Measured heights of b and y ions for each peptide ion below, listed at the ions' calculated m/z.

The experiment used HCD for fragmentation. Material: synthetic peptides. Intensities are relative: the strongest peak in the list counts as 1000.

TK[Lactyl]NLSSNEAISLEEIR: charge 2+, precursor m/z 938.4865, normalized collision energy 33
x:175.119; RelativeIntensity:1000; ion:y1
x:288.203; RelativeIntensity:226; ion:y2
x:302.171; RelativeIntensity:599; ion:b2
x:416.214; RelativeIntensity:518; ion:b3
x:417.246; RelativeIntensity:83; ion:y3
x:529.298; RelativeIntensity:104; ion:b4
x:546.288; RelativeIntensity:95; ion:y4
x:659.372; RelativeIntensity:105; ion:y5
x:746.404; RelativeIntensity:394; ion:y6
x:859.488; RelativeIntensity:224; ion:y7
x:930.525; RelativeIntensity:332; ion:y8
x:1059.568; RelativeIntensity:161; ion:y9
x:1173.611; RelativeIntensity:241; ion:y10
x:1260.643; RelativeIntensity:460; ion:y11
x:1347.675; RelativeIntensity:727; ion:y12
x:1460.759; RelativeIntensity:290; ion:y13
x:1574.802; RelativeIntensity:309; ion:y14

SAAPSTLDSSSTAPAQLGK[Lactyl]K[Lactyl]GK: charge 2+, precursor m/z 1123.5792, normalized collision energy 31
x:147.113; RelativeIntensity:30; ion:y1
x:159.076; RelativeIntensity:101; ion:b2
x:204.134; RelativeIntensity:189; ion:y2
x:230.114; RelativeIntensity:94; ion:b3
x:327.166; RelativeIntensity:39; ion:b4
x:404.250; RelativeIntensity:263; ion:y3
x:414.198; RelativeIntensity:26; ion:b5
x:515.246; RelativeIntensity:193; ion:b6
x:604.366; RelativeIntensity:71; ion:y4
x:628.330; RelativeIntensity:92; ion:b7
x:661.388; RelativeIntensity:367; ion:y5
x:743.357; RelativeIntensity:26; ion:b8
x:774.472; RelativeIntensity:176; ion:y6
x:809.918; RelativeIntensity:6; ion:y15++
x:830.389; RelativeIntensity:40; ion:b9
x:902.531; RelativeIntensity:89; ion:y7
x:916.984; RelativeIntensity:9; ion:y17++
x:917.421; RelativeIntensity:25; ion:b10
x:921.958; RelativeIntensity:11; ion:b19++
x:960.500; RelativeIntensity:2; ion:y18++
x:973.568; RelativeIntensity:56; ion:y8
x:1004.453; RelativeIntensity:14; ion:b11
x:1009.026; RelativeIntensity:336; ion:y19++
x:1044.545; RelativeIntensity:61; ion:y20++
x:1070.620; RelativeIntensity:1000; ion:y9
x:1105.501; RelativeIntensity:45; ion:b12
x:1141.658; RelativeIntensity:290; ion:y10
x:1176.538; RelativeIntensity:43; ion:b13
x:1242.705; RelativeIntensity:193; ion:y11
x:1329.737; RelativeIntensity:205; ion:y12
x:1344.628; RelativeIntensity:4; ion:b15
x:1416.769; RelativeIntensity:110; ion:y13
x:1472.686; RelativeIntensity:5; ion:b16
x:1503.801; RelativeIntensity:120; ion:y14
x:1585.770; RelativeIntensity:6; ion:b17
x:1618.828; RelativeIntensity:193; ion:y15
x:1731.912; RelativeIntensity:52; ion:y16
x:1832.960; RelativeIntensity:14; ion:y17
x:1842.908; RelativeIntensity:1; ion:b19
x:1919.992; RelativeIntensity:11; ion:y18

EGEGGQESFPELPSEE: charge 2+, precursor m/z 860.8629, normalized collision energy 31
x:148.060; RelativeIntensity:76; ion:y1
x:187.071; RelativeIntensity:98; ion:b2
x:277.103; RelativeIntensity:129; ion:y2
x:364.135; RelativeIntensity:110; ion:y3
x:461.188; RelativeIntensity:1000; ion:y4
x:558.215; RelativeIntensity:35; ion:b6
x:574.272; RelativeIntensity:66; ion:y5
x:687.258; RelativeIntensity:42; ion:b7
x:703.314; RelativeIntensity:64; ion:y6
x:774.290; RelativeIntensity:30; ion:b8
x:800.367; RelativeIntensity:142; ion:y7
x:921.358; RelativeIntensity:119; ion:b9
x:1034.468; RelativeIntensity:17; ion:y9
x:1147.454; RelativeIntensity:60; ion:b11
x:1163.510; RelativeIntensity:22; ion:y10
x:1260.538; RelativeIntensity:39; ion:b12
x:1357.591; RelativeIntensity:22; ion:b13
x:1444.623; RelativeIntensity:18; ion:b14

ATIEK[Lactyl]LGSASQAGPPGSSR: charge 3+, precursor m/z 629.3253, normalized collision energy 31
x:173.092; RelativeIntensity:180; ion:b2
x:175.119; RelativeIntensity:475; ion:y1
x:252.132; RelativeIntensity:118; ion:y5++
x:262.151; RelativeIntensity:147; ion:y2
x:286.176; RelativeIntensity:42; ion:b3
x:300.659; RelativeIntensity:614; ion:y6++
x:364.713; RelativeIntensity:114; ion:b6++
x:393.224; RelativeIntensity:66; ion:b7++
x:406.204; RelativeIntensity:147; ion:y4
x:436.740; RelativeIntensity:33; ion:b8++
x:472.233; RelativeIntensity:75; ion:y10++
x:503.257; RelativeIntensity:419; ion:y5
x:507.752; RelativeIntensity:38; ion:y11++
x:515.774; RelativeIntensity:33; ion:b10++
x:551.268; RelativeIntensity:174; ion:y12++
x:579.804; RelativeIntensity:172; ion:b11++
x:600.310; RelativeIntensity:891; ion:y6
x:615.322; RelativeIntensity:243; ion:b12++
x:615.335; RelativeIntensity:243; ion:b5
x:657.331; RelativeIntensity:1000; ion:y7
x:692.359; RelativeIntensity:15; ion:b14++
x:728.369; RelativeIntensity:567; ion:y8
x:856.427; RelativeIntensity:145; ion:y9
x:856.429; RelativeIntensity:145; ion:b18++
x:857.442; RelativeIntensity:138; ion:y17++
x:943.459; RelativeIntensity:153; ion:y10
x:1014.496; RelativeIntensity:25; ion:y11
x:1030.542; RelativeIntensity:61; ion:b10
x:1101.528; RelativeIntensity:38; ion:y12
x:1158.550; RelativeIntensity:31; ion:y13
x:1229.637; RelativeIntensity:9; ion:b12
x:1471.750; RelativeIntensity:8; ion:y15

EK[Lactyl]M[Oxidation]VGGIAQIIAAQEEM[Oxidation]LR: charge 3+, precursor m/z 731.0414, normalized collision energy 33
x:175.119; RelativeIntensity:272; ion:y1
x:288.203; RelativeIntensity:99; ion:y2
x:330.166; RelativeIntensity:96; ion:b2
x:402.202; RelativeIntensity:257; ion:b7++
x:411.195; RelativeIntensity:33; ion:y6++
x:435.238; RelativeIntensity:77; ion:y3
x:437.721; RelativeIntensity:423; ion:b8++
x:477.201; RelativeIntensity:74; ion:b3
x:501.750; RelativeIntensity:84; ion:b9++
x:558.292; RelativeIntensity:141; ion:b10++
x:564.281; RelativeIntensity:215; ion:y4
x:576.270; RelativeIntensity:53; ion:b4
x:633.291; RelativeIntensity:49; ion:b5
x:690.313; RelativeIntensity:352; ion:b6
x:693.324; RelativeIntensity:372; ion:y5
x:803.397; RelativeIntensity:734; ion:b7
x:821.382; RelativeIntensity:387; ion:y6
x:874.434; RelativeIntensity:286; ion:b8
x:892.419; RelativeIntensity:728; ion:y7
x:963.456; RelativeIntensity:1000; ion:y8
x:1002.492; RelativeIntensity:545; ion:b9
x:1076.541; RelativeIntensity:613; ion:y9
x:1115.577; RelativeIntensity:188; ion:b10
x:1189.625; RelativeIntensity:127; ion:y10

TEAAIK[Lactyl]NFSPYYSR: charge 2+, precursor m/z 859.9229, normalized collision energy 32
x:175.119; RelativeIntensity:271; ion:y1
x:231.098; RelativeIntensity:653; ion:b2
x:262.151; RelativeIntensity:224; ion:y2
x:302.135; RelativeIntensity:1000; ion:b3
x:373.172; RelativeIntensity:894; ion:b4
x:425.214; RelativeIntensity:200; ion:y3
x:460.219; RelativeIntensity:6; ion:y7++
x:486.256; RelativeIntensity:142; ion:b5
x:517.241; RelativeIntensity:9; ion:y8++
x:588.278; RelativeIntensity:60; ion:y4
x:617.299; RelativeIntensity:77; ion:y9++
x:673.841; RelativeIntensity:2; ion:y10++
x:685.330; RelativeIntensity:543; ion:y5
x:744.878; RelativeIntensity:5; ion:y12++
x:772.362; RelativeIntensity:562; ion:y6
x:919.431; RelativeIntensity:406; ion:y7
x:947.483; RelativeIntensity:36; ion:b8
x:1033.474; RelativeIntensity:922; ion:y8
x:1233.590; RelativeIntensity:935; ion:y9
x:1346.674; RelativeIntensity:311; ion:y10
x:1417.711; RelativeIntensity:167; ion:y11
x:1488.748; RelativeIntensity:53; ion:y12

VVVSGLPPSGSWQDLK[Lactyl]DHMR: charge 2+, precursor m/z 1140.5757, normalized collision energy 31
x:175.119; RelativeIntensity:197; ion:y1
x:199.144; RelativeIntensity:313; ion:b2
x:298.213; RelativeIntensity:99; ion:b3
x:306.159; RelativeIntensity:64; ion:y2
x:385.245; RelativeIntensity:51; ion:b4
x:442.266; RelativeIntensity:248; ion:b5
x:443.218; RelativeIntensity:246; ion:y3
x:555.350; RelativeIntensity:140; ion:b6
x:558.245; RelativeIntensity:90; ion:y4
x:652.403; RelativeIntensity:12; ion:b7
x:722.836; RelativeIntensity:7; ion:y11++
x:758.361; RelativeIntensity:82; ion:y5
x:766.352; RelativeIntensity:17; ion:y12++
x:814.878; RelativeIntensity:58; ion:y13++
x:836.488; RelativeIntensity:9; ion:b9
x:861.957; RelativeIntensity:9; ion:b16++
x:863.404; RelativeIntensity:1000; ion:y14++
x:871.445; RelativeIntensity:72; ion:y6
x:893.509; RelativeIntensity:19; ion:b10
x:919.470; RelativeIntensity:29; ion:b17++
x:919.946; RelativeIntensity:28; ion:y15++
x:948.457; RelativeIntensity:46; ion:y16++
x:986.472; RelativeIntensity:70; ion:y7
x:1041.507; RelativeIntensity:38; ion:y18++
x:1053.520; RelativeIntensity:3; ion:b19++
x:1114.531; RelativeIntensity:83; ion:y8
x:1300.610; RelativeIntensity:25; ion:y9
x:1387.642; RelativeIntensity:29; ion:y10
x:1444.664; RelativeIntensity:13; ion:y11
x:1628.749; RelativeIntensity:72; ion:y13
x:1725.801; RelativeIntensity:237; ion:y14
x:1895.907; RelativeIntensity:3; ion:y16

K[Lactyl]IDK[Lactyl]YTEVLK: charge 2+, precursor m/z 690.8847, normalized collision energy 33
x:147.113; RelativeIntensity:210; ion:y1
x:260.197; RelativeIntensity:183; ion:y2
x:314.207; RelativeIntensity:165; ion:b2
x:359.265; RelativeIntensity:121; ion:y3
x:429.234; RelativeIntensity:144; ion:b3
x:447.234; RelativeIntensity:15; ion:b6++
x:488.308; RelativeIntensity:85; ion:y4
x:589.356; RelativeIntensity:157; ion:y5
x:590.827; RelativeIntensity:21; ion:y9++
x:629.350; RelativeIntensity:58; ion:b4
x:752.419; RelativeIntensity:257; ion:y6
x:792.414; RelativeIntensity:25; ion:b5
x:893.461; RelativeIntensity:20; ion:b6
x:952.535; RelativeIntensity:180; ion:y7
x:1022.504; RelativeIntensity:31; ion:b7
x:1067.562; RelativeIntensity:1000; ion:y8
x:1121.573; RelativeIntensity:42; ion:b8
x:1180.646; RelativeIntensity:214; ion:y9
x:1234.656; RelativeIntensity:19; ion:b9

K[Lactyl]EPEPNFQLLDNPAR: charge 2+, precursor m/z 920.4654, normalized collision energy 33
x:175.119; RelativeIntensity:111; ion:y1
x:330.166; RelativeIntensity:354; ion:b2
x:343.209; RelativeIntensity:131; ion:y3
x:427.219; RelativeIntensity:60; ion:b3
x:457.252; RelativeIntensity:386; ion:y4
x:556.261; RelativeIntensity:53; ion:b4
x:572.279; RelativeIntensity:158; ion:y5
x:634.830; RelativeIntensity:41; ion:b10++
x:642.838; RelativeIntensity:452; ion:y11++
x:685.363; RelativeIntensity:245; ion:y6
x:755.886; RelativeIntensity:79; ion:y13++
x:798.447; RelativeIntensity:249; ion:y7
x:914.425; RelativeIntensity:16; ion:b7
x:926.505; RelativeIntensity:212; ion:y8
x:1073.574; RelativeIntensity:211; ion:y9
x:1187.617; RelativeIntensity:112; ion:y10
x:1268.652; RelativeIntensity:27; ion:b10
x:1284.670; RelativeIntensity:1000; ion:y11
x:1413.712; RelativeIntensity:63; ion:y12
x:1510.765; RelativeIntensity:687; ion:y13
x:1639.807; RelativeIntensity:17; ion:y14

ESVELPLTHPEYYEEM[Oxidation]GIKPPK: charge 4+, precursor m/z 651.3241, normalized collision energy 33
x:147.113; RelativeIntensity:106; ion:y1
x:217.082; RelativeIntensity:118; ion:b2
x:244.166; RelativeIntensity:180; ion:y2
x:316.150; RelativeIntensity:119; ion:b3
x:341.218; RelativeIntensity:1000; ion:y3
x:393.731; RelativeIntensity:48; ion:y7++
x:445.193; RelativeIntensity:59; ion:b4
x:458.252; RelativeIntensity:44; ion:y8++
x:469.313; RelativeIntensity:144; ion:y4
x:582.397; RelativeIntensity:30; ion:y5
x:604.305; RelativeIntensity:29; ion:y10++
x:612.294; RelativeIntensity:35; ion:y15+++
x:639.419; RelativeIntensity:223; ion:y6
x:682.340; RelativeIntensity:368; ion:y17+++
x:685.837; RelativeIntensity:28; ion:y11++
x:720.034; RelativeIntensity:68; ion:y18+++
x:786.454; RelativeIntensity:103; ion:y7
x:798.884; RelativeIntensity:246; ion:y13++
x:867.414; RelativeIntensity:90; ion:y14++
x:915.497; RelativeIntensity:83; ion:y8
x:917.938; RelativeIntensity:79; ion:y15++
x:974.480; RelativeIntensity:46; ion:y16++
x:1023.006; RelativeIntensity:236; ion:y17++
x:1044.539; RelativeIntensity:76; ion:y9
x:1131.535; RelativeIntensity:72; ion:b19++
x:1207.603; RelativeIntensity:35; ion:y10
x:1370.666; RelativeIntensity:39; ion:y11
x:1596.761; RelativeIntensity:111; ion:y13